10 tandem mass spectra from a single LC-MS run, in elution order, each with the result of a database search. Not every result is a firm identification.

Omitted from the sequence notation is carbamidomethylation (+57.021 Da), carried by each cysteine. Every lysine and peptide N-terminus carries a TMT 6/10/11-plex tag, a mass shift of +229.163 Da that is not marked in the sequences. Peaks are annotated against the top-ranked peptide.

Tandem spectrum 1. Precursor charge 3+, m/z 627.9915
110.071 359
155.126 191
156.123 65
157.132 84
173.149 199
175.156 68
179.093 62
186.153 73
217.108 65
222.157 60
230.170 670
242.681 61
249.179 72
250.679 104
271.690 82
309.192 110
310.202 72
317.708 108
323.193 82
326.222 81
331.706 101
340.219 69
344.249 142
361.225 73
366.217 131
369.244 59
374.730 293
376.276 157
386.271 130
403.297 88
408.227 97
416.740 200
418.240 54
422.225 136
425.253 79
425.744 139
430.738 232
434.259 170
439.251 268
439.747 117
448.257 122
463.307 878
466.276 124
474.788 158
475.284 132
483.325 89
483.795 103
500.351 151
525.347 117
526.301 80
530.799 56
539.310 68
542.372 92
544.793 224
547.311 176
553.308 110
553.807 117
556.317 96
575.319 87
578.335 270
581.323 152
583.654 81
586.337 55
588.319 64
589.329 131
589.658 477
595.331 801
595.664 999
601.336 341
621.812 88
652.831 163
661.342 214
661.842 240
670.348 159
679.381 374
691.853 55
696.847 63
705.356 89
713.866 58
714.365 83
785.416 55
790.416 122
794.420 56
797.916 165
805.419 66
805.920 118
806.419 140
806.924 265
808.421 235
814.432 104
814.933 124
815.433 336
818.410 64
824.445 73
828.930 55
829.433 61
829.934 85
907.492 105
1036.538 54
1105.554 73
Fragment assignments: y1 +K at 376.28; y2 +S at 463.31; y3 +D at 578.34; y4 +T at 679.38; y5 +E at 808.42; y6 +V at 907.49; y7 +E at 1036.54; b1 +R at 386.27; b2 +R at 542.37; b2++ at 271.69; b3++ +H at 340.22; y5-H2O at 790.42; y8-H3PO4 at 1105.55; y9-H3PO4++ at 621.81; b2-NH3 at 525.35; b3-NH3++ at 331.71; b4-H3PO4++ at 374.73; b5-H3PO4++ at 439.25; b7-H3PO4++ at 553.31; b9-H3PO4++ at 661.34; p-H3PO4+++ at 595.33; imm. H at 110.07; whole tag at 230.17; b7-H3PO4++ M+1 at 553.81; p-H3PO4+++ M+1 at 595.66; b9-H3PO4++ M+1 at 661.84
Ranked matches:
1. RRHS[Phospho]EVETDSK (secure)
Mods: phosphorylation on S4 | Formula: C69[13C]8H131N22[15N]2O28P | Matched intensity: 45% | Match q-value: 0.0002 | Order not fixed by the main ion series: none

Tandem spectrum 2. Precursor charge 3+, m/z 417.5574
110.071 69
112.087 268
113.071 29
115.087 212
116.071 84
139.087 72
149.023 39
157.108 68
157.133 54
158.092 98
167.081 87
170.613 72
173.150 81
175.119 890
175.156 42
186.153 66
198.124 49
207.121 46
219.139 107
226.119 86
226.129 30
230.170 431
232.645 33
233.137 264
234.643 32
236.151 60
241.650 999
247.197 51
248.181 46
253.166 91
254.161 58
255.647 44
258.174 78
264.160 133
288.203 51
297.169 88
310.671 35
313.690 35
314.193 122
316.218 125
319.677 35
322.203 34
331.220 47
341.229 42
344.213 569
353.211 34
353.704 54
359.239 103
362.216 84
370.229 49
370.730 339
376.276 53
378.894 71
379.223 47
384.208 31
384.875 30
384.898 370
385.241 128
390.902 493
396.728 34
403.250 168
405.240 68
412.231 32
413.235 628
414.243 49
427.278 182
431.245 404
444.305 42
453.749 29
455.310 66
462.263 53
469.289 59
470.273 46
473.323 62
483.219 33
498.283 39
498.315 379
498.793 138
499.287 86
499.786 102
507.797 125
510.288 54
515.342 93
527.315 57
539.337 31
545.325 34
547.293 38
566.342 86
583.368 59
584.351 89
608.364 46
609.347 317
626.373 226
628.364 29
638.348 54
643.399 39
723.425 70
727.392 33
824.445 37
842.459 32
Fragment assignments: y1 +R at 175.12; y2 +R at 331.22; y3 +L at 444.31; y4 +A at 515.34; y4++ at 258.17; y5 +Q at 643.40; y5++ at 322.20; y6++ +P at 370.73; b1 +N at 344.21; y1-H2O at 157.11; y1-NH3 at 158.09; y2-NH3 at 314.19; y3-NH3 at 427.28; y4-NH3 at 498.32; y5-NH3 at 626.37; y5-NH3++ at 313.69; y6-NH3 at 723.43; y6-NH3++ at 362.22; y7-H3PO4++ at 405.24; b2-H3PO4 at 413.24; b3-H3PO4 at 510.29; b4-H3PO4 at 638.35; a1 at 316.22; a2 at 483.22; p-H3PO4+++ at 384.90; int. ALR at 341.23; int. QALR at 469.29; int. PQALR at 566.34; imm. R-NH3 at 112.09; whole tag at 230.17
Ranked matches:
1. NS[Phospho]PQALRR (secure)
Mods: phosphorylation on S2 | Formula: C46[13C]4H89N17[15N]O17P | Matched intensity: 46% | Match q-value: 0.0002 | Order not fixed by the main ion series: none

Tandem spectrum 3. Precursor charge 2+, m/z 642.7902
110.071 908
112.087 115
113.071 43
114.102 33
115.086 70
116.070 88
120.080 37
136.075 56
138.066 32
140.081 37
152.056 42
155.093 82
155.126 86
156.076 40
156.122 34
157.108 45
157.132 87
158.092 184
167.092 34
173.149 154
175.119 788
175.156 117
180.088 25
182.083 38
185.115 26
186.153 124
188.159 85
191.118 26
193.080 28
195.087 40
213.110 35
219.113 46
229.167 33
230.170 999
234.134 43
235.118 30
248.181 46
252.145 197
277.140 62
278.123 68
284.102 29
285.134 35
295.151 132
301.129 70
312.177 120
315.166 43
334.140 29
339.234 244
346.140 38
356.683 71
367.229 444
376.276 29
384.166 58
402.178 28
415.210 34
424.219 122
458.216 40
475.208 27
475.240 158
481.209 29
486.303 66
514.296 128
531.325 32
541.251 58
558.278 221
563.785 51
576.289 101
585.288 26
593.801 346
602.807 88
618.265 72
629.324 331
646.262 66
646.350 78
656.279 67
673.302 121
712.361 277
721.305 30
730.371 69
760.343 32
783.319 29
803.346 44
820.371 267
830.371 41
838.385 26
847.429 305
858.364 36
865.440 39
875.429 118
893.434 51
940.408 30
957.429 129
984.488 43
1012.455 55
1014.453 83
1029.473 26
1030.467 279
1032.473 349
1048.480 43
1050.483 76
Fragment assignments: y1 +R at 175.12; y2 +H at 312.18; y3 +Y at 475.24; b1 +H at 367.23; b2 +F at 514.30; b3 +D at 629.32; y1-H2O at 157.11; y1-NH3 at 158.09; y2-NH3 at 295.15; y3-NH3 at 458.22; y4-H3PO4 at 558.28; y5-H3PO4 at 673.30; y6-H3PO4 at 820.37; b4-H3PO4 at 712.36; b4-H3PO4++ at 356.68; b5-H3PO4 at 875.43; a1 at 339.23; a2 at 486.30; p-H3PO4++ at 593.80; int. YH at 301.13; imm. H at 110.07; imm. R-NH3 at 112.09; imm. F at 120.08; imm. Y at 136.08; whole tag at 230.17
Ranked matches:
1. HFDT[Phospho]YHR (secure)
Mods: phosphorylation on T4 | Formula: C52[13C]4H79N15[15N]O17P | Matched intensity: 56% | Order not fixed by the main ion series: none

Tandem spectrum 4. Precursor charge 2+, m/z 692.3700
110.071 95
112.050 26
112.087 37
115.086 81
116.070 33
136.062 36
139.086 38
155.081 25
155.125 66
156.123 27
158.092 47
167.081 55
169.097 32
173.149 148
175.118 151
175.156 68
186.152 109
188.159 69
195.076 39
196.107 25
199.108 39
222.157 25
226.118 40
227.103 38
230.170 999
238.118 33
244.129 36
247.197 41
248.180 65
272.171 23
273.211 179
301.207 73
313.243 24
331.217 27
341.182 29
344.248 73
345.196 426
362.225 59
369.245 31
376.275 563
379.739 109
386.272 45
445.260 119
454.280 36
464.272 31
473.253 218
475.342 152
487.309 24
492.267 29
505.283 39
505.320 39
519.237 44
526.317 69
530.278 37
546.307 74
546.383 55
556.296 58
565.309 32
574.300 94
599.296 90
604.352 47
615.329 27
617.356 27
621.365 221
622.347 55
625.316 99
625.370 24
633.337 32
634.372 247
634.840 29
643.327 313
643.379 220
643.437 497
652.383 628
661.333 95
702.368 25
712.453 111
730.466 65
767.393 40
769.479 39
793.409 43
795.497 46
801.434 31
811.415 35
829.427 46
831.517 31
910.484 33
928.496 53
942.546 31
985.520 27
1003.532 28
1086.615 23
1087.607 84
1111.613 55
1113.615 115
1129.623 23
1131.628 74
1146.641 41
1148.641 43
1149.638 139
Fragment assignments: y1 +K at 376.28; y2 +V at 475.34; y3 +A at 546.38; y4 +P at 643.44; b1 +D at 345.20; b2 +Q at 473.25; b3 +T at 574.30; y5-H3PO4 at 712.45; y5-NH3 at 793.41; b3-H2O at 556.30; b4-H3PO4 at 643.33; b6-H3PO4 at 811.42; b7-H3PO4 at 910.48; a2 at 445.26; a3 at 546.31; p-H3PO4++ at 643.38; whole tag at 230.17
Ranked matches:
1. DQTS[Phospho]PAVK (probable)
2. DQT[Phospho]SPAVK (outside chance)
Mods: phosphorylation on S4 | Formula: C51[13C]8H101N12[15N]2O21P | Matched intensity: 43% | Order not fixed by the main ion series: none

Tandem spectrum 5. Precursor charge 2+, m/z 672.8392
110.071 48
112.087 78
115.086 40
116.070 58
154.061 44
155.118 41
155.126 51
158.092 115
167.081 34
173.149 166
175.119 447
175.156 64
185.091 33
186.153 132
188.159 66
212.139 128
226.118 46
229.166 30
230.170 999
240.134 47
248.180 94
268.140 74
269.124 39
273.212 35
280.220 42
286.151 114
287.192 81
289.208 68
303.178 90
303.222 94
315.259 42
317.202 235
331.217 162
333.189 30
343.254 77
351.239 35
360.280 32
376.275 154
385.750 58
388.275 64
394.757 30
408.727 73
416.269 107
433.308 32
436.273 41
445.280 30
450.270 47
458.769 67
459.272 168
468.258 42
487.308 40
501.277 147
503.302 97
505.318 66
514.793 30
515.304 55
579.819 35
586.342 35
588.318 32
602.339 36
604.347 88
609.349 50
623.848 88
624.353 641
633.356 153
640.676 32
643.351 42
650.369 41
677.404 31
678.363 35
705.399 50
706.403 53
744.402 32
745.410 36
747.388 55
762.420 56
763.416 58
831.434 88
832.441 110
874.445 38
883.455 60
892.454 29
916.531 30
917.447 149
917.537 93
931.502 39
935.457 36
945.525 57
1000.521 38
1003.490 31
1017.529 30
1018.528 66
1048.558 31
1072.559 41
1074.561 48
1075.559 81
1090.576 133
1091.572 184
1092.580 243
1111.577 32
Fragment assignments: y1 +R at 175.12; y2 +Q at 303.18; b1 +S at 317.20; b2 +V at 416.27; b3 +S at 503.30; b4 +T at 604.35; b5 +T at 705.40; b6 +G at 762.42; y1-NH3 at 158.09; y2-NH3 at 286.15; y6-H3PO4 at 643.35; b4-H2O at 586.34; b6-H2O at 744.40; b7-H3PO4 at 831.43; a1 at 289.21; a2 at 388.28; a5 at 677.40; p-H3PO4++ at 623.85; imm. R-NH3 at 112.09; whole tag at 230.17
Ranked matches:
1. SVSTTGS[Phospho]LQR (secure)
Mods: phosphorylation on S7 | Formula: C49[13C]4H95N15[15N]O22P | Matched intensity: 34% | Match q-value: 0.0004 | Order not fixed by the main ion series: S7-L8

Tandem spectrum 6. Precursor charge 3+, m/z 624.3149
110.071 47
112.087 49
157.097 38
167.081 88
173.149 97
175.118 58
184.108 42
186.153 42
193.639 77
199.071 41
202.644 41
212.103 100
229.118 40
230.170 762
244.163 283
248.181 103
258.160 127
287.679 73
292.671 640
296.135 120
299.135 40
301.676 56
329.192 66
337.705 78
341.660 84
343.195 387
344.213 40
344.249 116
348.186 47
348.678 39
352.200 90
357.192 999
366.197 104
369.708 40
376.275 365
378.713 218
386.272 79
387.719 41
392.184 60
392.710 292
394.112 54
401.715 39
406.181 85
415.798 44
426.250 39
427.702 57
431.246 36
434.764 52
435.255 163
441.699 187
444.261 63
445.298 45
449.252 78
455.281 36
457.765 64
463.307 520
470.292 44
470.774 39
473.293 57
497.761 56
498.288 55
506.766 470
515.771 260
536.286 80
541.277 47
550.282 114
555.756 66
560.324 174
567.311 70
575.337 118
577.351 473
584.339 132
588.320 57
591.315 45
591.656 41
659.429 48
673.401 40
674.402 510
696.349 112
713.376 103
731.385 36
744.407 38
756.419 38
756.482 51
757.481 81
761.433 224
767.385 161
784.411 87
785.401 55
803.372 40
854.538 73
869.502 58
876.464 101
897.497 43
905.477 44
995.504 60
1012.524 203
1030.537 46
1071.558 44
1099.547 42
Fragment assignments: y1 +K at 376.28; y2 +S at 463.31; y3 +N at 577.35; y4 +P at 674.40; y4++ at 337.71; y5 +S at 761.43; y6 +D at 876.46; b1 +R at 386.27; b1++ at 193.64; b2++ +E at 258.16; b3++ +S[Phospho] at 341.66; b4++ +E at 406.18; b5++ +A at 441.70; b7++ +LD at 555.76; y2-H2O at 445.30; y3-NH3 at 560.32; y4-NH3++ at 329.19; y5-NH3 at 744.41; b2-NH3 at 498.29; b3-H3PO4 at 584.34; b3-H3PO4++ at 292.67; b4-H3PO4 at 713.38; b4-H3PO4++ at 357.19; b5-H3PO4 at 784.41; b5-H3PO4++ at 392.71; b6-H3PO4 at 897.50; b6-H3PO4++ at 449.25; b7-H3PO4 at 1012.52; b7-H3PO4++ at 506.77; b8-H3PO4 at 1099.55; b8-H3PO4++ at 550.28; p-H3PO4+++ at 591.66; int. PN-CO at 184.11; int. PN at 212.10; int. LD at 229.12; int. SPN at 299.14; imm. R-NH3 at 112.09; whole tag at 230.17
Ranked matches:
1. RES[Phospho]EALDSPNSK (secure)
Mods: phosphorylation on S3 | Formula: C69[13C]8H130N19[15N]2O30P | Matched intensity: 62% | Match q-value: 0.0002 | Order not fixed by the main ion series: none

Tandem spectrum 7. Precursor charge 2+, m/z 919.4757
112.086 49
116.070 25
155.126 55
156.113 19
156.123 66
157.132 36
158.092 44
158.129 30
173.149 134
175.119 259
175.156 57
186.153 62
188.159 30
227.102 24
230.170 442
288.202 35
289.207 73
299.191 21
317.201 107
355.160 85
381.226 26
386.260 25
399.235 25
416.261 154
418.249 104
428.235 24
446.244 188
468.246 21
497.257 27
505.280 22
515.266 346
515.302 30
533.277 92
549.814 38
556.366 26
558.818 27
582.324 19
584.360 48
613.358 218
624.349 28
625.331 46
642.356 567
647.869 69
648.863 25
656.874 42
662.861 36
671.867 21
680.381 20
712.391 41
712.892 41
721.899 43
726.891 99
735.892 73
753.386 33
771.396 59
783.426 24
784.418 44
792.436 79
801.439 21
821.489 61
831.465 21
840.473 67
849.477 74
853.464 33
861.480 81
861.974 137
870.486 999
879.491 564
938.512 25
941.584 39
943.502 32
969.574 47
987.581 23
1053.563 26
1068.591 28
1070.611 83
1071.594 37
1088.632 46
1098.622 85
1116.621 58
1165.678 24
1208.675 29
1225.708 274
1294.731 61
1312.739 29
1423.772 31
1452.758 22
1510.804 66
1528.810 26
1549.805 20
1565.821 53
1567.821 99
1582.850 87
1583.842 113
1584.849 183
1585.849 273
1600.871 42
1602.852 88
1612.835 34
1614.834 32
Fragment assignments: y1 +R at 175.12; y2 +L at 288.20; y3 +Q at 416.26; y5 +PE at 642.36; y6 +E at 771.40; y8 +PK at 1225.71; y8++ at 613.36; b1 +S at 317.20; b2 +E at 446.24; y1-NH3 at 158.09; y3-NH3 at 399.24; y5-H2O at 624.35; y5-NH3 at 625.33; y6-H2O at 753.39; y8-NH3 at 1208.68; y9-H3PO4 at 1294.73; y9-H3PO4++ at 647.87; y10-H3PO4 at 1423.77; y10-H3PO4++ at 712.39; b2-H2O at 428.24; b3-H3PO4 at 515.27; b5-H3PO4 at 969.57; b6-H3PO4 at 1098.62; b6-H3PO4++ at 549.81; b8-H3PO4++ at 662.86; b9-H3PO4 at 1452.76; b9-H3PO4++ at 726.89; b10-H3PO4++ at 783.43; a1 at 289.21; a2 at 418.25; p-H3PO4++ at 870.49; int. EP at 227.10; int. PEQ at 355.16; int. PEQL at 468.25; int. PKE at 584.36; int. PKEPEQ at 938.51; imm. R-NH3 at 112.09; whole tag at 230.17; y10-H3PO4++ M+1 at 712.89
Ranked matches:
1. SES[Phospho]PKEPEQLR (secure)
Mods: phosphorylation on S3 | Formula: C70[13C]8H131N18[15N]2O28P | Matched intensity: 56% | Order not fixed by the main ion series: P4-K5, P7-E8

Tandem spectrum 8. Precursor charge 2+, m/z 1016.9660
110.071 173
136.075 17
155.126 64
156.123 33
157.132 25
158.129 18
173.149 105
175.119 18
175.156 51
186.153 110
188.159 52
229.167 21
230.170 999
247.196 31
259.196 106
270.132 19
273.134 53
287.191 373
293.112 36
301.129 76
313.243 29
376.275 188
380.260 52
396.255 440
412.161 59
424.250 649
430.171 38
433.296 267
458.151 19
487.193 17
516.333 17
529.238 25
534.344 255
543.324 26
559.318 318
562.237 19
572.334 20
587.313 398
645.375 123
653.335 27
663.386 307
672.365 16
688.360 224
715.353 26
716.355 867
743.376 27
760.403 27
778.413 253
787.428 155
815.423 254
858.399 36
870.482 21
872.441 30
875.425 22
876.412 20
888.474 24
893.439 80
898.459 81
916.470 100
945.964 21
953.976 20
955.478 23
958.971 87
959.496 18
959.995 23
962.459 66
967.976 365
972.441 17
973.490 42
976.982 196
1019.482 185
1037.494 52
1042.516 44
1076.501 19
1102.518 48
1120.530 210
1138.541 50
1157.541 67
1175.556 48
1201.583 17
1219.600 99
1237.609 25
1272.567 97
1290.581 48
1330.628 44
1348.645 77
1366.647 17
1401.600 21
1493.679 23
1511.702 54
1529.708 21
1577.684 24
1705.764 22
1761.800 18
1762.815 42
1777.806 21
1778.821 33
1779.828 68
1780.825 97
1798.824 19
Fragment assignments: y1 +K at 376.28; y2 +G at 433.30; y3 +T at 534.34; y4 +E at 663.39; y5 +D at 778.41; y6 +D at 893.44; b1 +G at 287.19; b2 +H at 424.25; b3 +Y at 587.31; b4 +E at 716.36; b5 +V at 815.42; b6 +T at 916.47; b7 +G at 973.49; y3-H2O at 516.33; y4-H2O at 645.38; y5-H2O at 760.40; y6-H2O at 875.43; y6-NH3 at 876.41; y7-H3PO4 at 962.46; y8-H3PO4 at 1019.48; y9-H3PO4 at 1120.53; y10-H3PO4 at 1219.60; y11-H3PO4 at 1348.65; y12-H3PO4 at 1511.70; b6-H2O at 898.46; b7-H2O at 955.48; b8-H3PO4 at 1042.52; b9-H3PO4 at 1157.54; b10-H3PO4 at 1272.57; b11-H3PO4 at 1401.60; a1 at 259.20; a2 at 396.26; a3 at 559.32; a4 at 688.36; a5 at 787.43; a6 at 888.47; p-H3PO4++ at 967.98; int. HY-CO at 273.13; int. YE at 293.11; int. HY at 301.13; int. HYE-H2O at 412.16; int. HYE at 430.17; int. HYEV at 529.24; imm. H at 110.07; imm. Y at 136.08; whole tag at 230.17
Ranked matches:
1. GHYEVTGS[Phospho]DDETGK (secure)
Mods: phosphorylation on S8 | Formula: C77[13C]8H132N19[15N]2O34P | Matched intensity: 80% | Order not fixed by the main ion series: none

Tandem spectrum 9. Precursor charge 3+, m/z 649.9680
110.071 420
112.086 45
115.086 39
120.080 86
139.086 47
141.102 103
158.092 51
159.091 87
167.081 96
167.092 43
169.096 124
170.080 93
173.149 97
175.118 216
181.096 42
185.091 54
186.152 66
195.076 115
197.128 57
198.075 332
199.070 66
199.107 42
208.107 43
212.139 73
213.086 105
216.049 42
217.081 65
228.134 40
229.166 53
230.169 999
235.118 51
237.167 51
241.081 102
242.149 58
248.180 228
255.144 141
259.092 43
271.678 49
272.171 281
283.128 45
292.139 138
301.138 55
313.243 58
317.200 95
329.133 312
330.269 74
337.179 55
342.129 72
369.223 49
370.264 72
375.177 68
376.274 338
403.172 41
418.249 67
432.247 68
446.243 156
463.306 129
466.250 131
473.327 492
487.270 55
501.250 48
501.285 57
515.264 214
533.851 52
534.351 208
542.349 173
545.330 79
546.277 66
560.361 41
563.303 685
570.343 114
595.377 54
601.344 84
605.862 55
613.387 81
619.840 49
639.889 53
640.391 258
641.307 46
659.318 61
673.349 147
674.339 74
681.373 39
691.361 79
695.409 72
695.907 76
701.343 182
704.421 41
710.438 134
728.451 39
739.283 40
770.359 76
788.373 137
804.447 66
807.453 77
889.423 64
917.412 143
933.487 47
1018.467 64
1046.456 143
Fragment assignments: y1 +R at 175.12; y2 +P at 272.17; y4 +GH at 466.25; y5 +P at 563.30; y6 +Q at 691.36; y7 +L at 804.45; y8 +E at 933.49; b1 +S at 317.20; b2 +E at 446.24; y1-NH3 at 158.09; y2-NH3 at 255.14; y5-NH3 at 546.28; y6-NH3 at 674.34; y11-H3PO4++ at 659.32; b3-H2O at 515.26; b4-H2O at 701.34; b5-H3PO4 at 788.37; b6-H3PO4 at 917.41; b7-H3PO4 at 1046.46; a2 at 418.25; int. PGH at 292.14; imm. H at 110.07; imm. R-NH3 at 112.09; imm. W at 159.09; whole tag at 230.17
Ranked matches:
1. SESWS[Phospho]EELQPGHPR (uncertain)
2. SES[Phospho]WSEELQPGHPR (outside chance)

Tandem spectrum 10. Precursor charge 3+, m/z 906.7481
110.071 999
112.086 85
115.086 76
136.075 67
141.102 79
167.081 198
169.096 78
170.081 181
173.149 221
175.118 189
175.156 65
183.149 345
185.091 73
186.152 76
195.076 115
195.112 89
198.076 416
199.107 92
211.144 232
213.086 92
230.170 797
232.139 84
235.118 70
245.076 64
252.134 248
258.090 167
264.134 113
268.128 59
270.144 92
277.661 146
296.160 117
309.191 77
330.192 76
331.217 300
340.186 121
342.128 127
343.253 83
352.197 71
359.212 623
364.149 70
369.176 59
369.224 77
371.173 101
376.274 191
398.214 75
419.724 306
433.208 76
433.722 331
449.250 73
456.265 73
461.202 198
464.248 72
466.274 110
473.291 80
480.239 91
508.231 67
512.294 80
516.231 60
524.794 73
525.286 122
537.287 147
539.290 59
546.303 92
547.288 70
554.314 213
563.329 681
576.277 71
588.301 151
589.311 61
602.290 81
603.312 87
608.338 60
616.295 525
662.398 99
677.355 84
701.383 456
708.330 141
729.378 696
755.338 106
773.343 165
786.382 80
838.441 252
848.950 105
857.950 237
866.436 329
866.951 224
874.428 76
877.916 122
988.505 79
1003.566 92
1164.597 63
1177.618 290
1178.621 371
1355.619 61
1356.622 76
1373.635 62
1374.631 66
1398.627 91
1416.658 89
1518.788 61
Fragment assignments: y1 +R at 175.12; b1 +E at 359.21; b2 +P at 456.27; b3 +C at 616.30; b4 +L at 729.38; b5 +H at 866.44; b5++ at 433.72; b8++ +PLE at 603.31; y5-H3PO4 at 554.31; y5-H3PO4++ at 277.66; y10-H3PO4++ at 602.29; y12-H3PO4++ at 708.33; y15-H3PO4++ at 877.92; a1 at 331.22; a3 at 588.30; a4 at 701.38; a5 at 838.44; int. PLE at 340.19; int. EPD at 342.13; int. PCL at 371.17; int. PCLH at 508.23; imm. H at 110.07; imm. R-NH3 at 112.09; imm. Y at 136.08; whole tag at 230.17
Ranked matches:
1. EPCLHPLEPDEVEYEPRGS[Phospho]R (probable)
Mods: phosphorylation on S19 | Formula: C111[13C]4H178N30[15N]O41PS | Matched intensity: 43% | Order not fixed by the main ion series: P6-E8, P9-S19

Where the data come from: The sample was prepared from Homo sapiens. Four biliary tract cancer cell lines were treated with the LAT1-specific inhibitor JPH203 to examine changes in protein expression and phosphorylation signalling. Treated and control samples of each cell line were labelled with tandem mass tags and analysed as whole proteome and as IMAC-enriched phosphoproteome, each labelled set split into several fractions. Conditions of this sample: strain: HuCCT1; material: biliary tract cancer cells; extract: IMAC phosphopeptide enrichment. enzyme=trypsin. MS instrument: Q Exactive.